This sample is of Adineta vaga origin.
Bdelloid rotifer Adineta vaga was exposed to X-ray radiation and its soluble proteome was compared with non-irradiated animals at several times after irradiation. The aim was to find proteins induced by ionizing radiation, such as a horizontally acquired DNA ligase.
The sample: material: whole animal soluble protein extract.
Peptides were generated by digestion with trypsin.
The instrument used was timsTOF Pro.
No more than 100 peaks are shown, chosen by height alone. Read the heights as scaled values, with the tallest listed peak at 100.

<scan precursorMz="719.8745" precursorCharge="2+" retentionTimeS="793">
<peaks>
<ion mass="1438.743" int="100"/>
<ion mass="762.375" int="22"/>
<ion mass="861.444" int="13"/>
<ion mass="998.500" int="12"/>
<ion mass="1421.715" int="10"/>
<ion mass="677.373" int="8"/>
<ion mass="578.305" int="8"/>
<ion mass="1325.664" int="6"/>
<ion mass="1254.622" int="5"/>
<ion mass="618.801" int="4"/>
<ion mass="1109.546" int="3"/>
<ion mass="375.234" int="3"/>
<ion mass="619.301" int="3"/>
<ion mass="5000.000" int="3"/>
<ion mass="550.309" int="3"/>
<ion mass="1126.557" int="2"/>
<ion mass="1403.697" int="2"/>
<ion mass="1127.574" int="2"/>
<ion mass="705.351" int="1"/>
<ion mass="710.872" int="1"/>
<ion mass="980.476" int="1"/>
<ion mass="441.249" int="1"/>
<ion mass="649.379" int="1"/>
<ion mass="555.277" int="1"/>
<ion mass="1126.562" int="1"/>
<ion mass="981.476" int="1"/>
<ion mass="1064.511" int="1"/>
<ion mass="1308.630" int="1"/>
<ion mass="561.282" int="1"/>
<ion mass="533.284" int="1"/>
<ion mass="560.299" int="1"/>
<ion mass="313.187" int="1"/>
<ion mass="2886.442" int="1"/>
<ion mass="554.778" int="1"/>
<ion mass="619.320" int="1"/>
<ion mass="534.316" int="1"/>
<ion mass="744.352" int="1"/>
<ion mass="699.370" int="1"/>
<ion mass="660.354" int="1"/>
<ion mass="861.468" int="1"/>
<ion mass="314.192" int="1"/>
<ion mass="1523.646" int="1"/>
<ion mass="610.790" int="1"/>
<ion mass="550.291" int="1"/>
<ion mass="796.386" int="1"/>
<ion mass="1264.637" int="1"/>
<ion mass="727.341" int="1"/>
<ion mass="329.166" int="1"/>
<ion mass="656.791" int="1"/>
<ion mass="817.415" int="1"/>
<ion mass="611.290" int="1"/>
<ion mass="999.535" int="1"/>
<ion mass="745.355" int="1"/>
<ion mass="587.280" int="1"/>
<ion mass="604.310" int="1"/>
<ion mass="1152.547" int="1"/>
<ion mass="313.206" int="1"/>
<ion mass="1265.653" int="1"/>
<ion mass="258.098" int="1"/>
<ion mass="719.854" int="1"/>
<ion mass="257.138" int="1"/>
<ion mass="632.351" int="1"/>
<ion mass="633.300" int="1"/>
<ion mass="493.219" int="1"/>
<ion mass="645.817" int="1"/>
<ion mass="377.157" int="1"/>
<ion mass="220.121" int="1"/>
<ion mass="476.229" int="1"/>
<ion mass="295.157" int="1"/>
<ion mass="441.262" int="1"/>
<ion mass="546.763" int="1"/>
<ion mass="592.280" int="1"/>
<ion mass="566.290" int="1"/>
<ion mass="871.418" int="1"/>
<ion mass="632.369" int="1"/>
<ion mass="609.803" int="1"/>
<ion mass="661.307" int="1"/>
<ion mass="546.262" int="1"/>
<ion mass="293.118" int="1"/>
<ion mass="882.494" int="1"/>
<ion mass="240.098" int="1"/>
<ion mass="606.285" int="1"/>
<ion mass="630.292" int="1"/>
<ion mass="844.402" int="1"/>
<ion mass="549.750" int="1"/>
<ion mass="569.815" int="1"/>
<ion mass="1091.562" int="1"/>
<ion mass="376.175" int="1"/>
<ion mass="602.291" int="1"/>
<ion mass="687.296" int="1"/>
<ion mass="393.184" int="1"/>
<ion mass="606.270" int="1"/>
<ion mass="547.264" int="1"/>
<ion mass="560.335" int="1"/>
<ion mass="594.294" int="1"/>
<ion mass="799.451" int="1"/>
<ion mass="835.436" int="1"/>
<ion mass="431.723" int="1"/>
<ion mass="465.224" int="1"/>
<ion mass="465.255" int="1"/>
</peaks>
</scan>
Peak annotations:
b3+: 313.187
y3+: 375.234
b4+: 441.249
int AQQH: 465.224
a5+: 550.309
y10-H2O++: 554.778
y10-NH3++: 555.277
b5-H2O+: 560.299
b5-NH3+: 561.282
b5+: 578.305
y5-NH3+: 587.280
y5+: 604.310
y11-H2O++: 618.801
y11-H2O++ isotope: 619.301
a6+: 649.379
b6-NH3+: 660.354
b6+: 677.373
y6+: 705.351
p-H2O++: 710.872
y7+: 762.375
b8+: 835.436
y8+: 861.444
y9+: 998.500
b10+: 1064.511
y10-NH3+: 1109.546
y10+: 1126.562
y10+ isotope: 1127.574
y11+: 1254.622
b12+: 1264.637
y12-NH3+: 1308.630
y12+: 1325.664
p+: 1438.743
ID: LAQQHVGTNDSLR (confident)
Mods: none; Calculated monoisotopic mass: 1437.7324 Da; Error: +1.4 ppm; Share of listed intensity explained: 81%; Bonds covered: 10 of 12; Measured neutral mass: 1437.734 Da; Stretches of unproven order: N9-D10, S11-L12